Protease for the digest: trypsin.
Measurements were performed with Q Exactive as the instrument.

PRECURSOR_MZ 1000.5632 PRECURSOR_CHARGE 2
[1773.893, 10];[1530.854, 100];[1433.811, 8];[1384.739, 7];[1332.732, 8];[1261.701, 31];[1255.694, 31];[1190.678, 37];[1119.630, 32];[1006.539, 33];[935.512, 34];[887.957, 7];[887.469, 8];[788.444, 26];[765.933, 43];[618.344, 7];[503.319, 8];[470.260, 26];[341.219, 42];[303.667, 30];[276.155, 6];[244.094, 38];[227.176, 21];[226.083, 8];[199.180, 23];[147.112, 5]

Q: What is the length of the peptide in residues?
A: Its length is 19 residues.

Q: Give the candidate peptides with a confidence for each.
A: IINEPTAAALAFGLDKVEK
Match confidence: 0.99
Close rivals: -

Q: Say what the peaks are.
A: y1 at 147.112, y2 at 276.155, y4 at 503.319, y5 at 618.344, y7 at 788.444, y8 at 935.512, y9 at 1006.539, y10 at 1119.630, y11 at 1190.678, y12 at 1261.701, y13 at 1332.732, y14 at 1433.811, y15 at 1530.854, y15^2+ at 765.933, y17^2+ at 887.469, b2 at 227.176, b3 at 341.219, b4 at 470.260, a2 at 199.180, internal-NE-H2O at 226.083, internal-NE at 244.094